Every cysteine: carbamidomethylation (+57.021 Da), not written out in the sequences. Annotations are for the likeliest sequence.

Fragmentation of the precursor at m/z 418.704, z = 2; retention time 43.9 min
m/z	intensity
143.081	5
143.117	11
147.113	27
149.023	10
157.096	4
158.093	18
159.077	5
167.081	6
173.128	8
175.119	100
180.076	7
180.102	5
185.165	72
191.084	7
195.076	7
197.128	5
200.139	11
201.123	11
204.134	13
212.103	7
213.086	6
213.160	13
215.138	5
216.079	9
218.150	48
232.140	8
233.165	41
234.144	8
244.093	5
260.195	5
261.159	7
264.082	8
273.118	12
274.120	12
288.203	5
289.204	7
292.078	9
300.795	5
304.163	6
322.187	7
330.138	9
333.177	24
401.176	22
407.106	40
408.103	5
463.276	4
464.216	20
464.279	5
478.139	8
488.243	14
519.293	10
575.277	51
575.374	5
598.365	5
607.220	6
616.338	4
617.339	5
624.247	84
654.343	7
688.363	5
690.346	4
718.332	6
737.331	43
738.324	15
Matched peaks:
624.25 → y5
185.17 → a2
218.15 → y2
737.33 → y6
407.11 → int. CMD
147.11 → y1
333.18 → y3
464.22 → y4
213.16 → b2
201.12 → y2-NH3
200.14 → y2-H2O
478.14 → int. CMDA
607.22 → y5-NH3
Call: VLCMDAK, almost certain
Elemental formula: C34H61N9O11S2; Matched intensity: 42%; Backbone bonds with an ion: 6 of 6; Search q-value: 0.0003; Precursor neutral mass: 835.393 Da

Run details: The specimen is from Rattus norvegicus. Conditions of this sample: strain: Sprague-Dawley; material: liver; treatment: none (standard diet alone); dose: 0 mg/kg body weight; medium: standard diet; time: 12 weeks. Proteins were digested with trypsin. Instrument: Q Exactive (fragmentation by HCD).